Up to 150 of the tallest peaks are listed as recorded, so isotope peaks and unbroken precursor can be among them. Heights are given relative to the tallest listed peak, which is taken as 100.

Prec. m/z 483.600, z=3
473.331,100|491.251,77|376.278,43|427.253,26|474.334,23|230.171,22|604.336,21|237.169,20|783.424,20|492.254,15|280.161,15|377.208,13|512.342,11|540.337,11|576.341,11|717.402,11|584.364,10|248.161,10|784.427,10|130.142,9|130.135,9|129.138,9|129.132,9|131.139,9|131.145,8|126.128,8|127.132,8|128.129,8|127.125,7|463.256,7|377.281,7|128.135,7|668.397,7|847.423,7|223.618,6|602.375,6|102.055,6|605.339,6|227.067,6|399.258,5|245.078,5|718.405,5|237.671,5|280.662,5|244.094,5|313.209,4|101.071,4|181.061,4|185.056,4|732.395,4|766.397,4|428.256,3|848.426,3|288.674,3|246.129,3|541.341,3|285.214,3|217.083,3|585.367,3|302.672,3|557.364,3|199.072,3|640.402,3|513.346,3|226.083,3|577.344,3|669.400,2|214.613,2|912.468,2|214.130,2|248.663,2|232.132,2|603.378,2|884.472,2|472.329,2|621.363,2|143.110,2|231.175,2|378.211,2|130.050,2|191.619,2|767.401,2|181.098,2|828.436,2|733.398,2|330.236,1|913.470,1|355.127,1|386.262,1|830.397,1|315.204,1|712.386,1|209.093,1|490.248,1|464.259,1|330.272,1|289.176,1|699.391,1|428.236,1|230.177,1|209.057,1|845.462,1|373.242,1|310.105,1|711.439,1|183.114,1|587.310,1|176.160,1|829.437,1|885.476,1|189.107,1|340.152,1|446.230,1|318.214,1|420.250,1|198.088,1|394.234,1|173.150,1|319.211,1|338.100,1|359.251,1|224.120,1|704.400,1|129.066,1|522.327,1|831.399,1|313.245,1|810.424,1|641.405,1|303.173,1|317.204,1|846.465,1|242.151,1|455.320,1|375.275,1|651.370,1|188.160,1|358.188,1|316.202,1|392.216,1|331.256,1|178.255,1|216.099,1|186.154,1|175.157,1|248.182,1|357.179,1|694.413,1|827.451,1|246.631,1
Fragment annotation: y1 +K[TMT6plex] 376.278, y2 +P 473.331, y2(2+) 237.169, y3 +E 602.375, y4 +D 717.402, y5 +Q 845.462, b1 +[TMT6plex]-M[Oxidation] 377.208, b2 +N 491.251, b3 +L 604.336, b4 +Q 732.395, b5 +D 847.423, y1-NH3 359.251, y2-H2O 455.320, y3-H2O 584.364, y4-H2O 699.391, y5-H2O 827.451, y5-NH3 828.436, b2-CH4SO 427.253, b3-CH4SO 540.337, b3-NH3 587.310, b4-CH4SO 668.397, b5-CH4SO 783.424, b5-NH3 830.397, b6-CH4SO 912.468, a2 463.256, a3 576.341, a4 704.400, internal QD-CO 216.099, internal DE-CO 217.083, internal DE-H2O 227.067, internal LQ 242.151, internal QD 244.094, internal DE 245.078, internal LQD 357.179, imm(Q) 101.071, imm(E) 102.055, tag ion 230.171, reporter 126.128, reporter 127.125, reporter 127.132, reporter 128.129, reporter 128.135, reporter 129.132, reporter 129.138, reporter 130.135, reporter 130.142, reporter 131.139, reporter 131.145, tag ion M+1 231.175, y2(2+) M+1 237.671, y1 M+1 377.281, b1 M+1 378.211, b2-CH4SO M+1 428.256, a2 M+1 464.259, y2 M+1 474.334, b2 M+1 492.254, b3-CH4SO M+1 541.341, a3 M+1 577.344, y3-H2O M+1 585.367, y3 M+1 603.378, b3 M+1 605.339, b4-CH4SO M+1 669.400, y4 M+1 718.405, b4 M+1 733.398, b5-CH4SO M+1 784.427, y5-NH3 M+1 829.437, b5-NH3 M+1 831.399, y5 M+1 846.465, b5 M+1 848.426, b6-CH4SO M+1 913.470
Proposed sequence: [TMT6plex]-M[Oxidation]NLQDEPK[TMT6plex] 0.99
Modified residues: a TMT 6/10/11-plex tag on the N-terminus, oxidation on M1 and a TMT 6/10/11-plex tag on K8
Theoretical neutral mass: 1447.7747 Da
Intensity explained: 80%
Backbone bonds with an ion: 7 of 7
Protein: Sporulation integral membrane protein YtvI (Dhaf_3703, B8FR32)
Species: Desulfitobacterium hafniense
Precursor neutral mass: 1447.778 Da
Residues the ladder does not order: none

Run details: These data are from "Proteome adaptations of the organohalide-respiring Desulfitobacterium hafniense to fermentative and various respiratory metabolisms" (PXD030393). Species: Desulfitobacterium hafniense DCB-2. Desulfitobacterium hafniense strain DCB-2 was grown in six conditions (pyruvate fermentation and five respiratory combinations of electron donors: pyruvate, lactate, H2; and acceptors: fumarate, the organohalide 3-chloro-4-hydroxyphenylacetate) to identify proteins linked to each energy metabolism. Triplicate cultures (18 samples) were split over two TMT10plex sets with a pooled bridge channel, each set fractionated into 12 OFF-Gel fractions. Proteins were cut into peptides with trypsin. The fragmentation method was HCD, and the measurements were made on Orbitrap Fusion Lumos.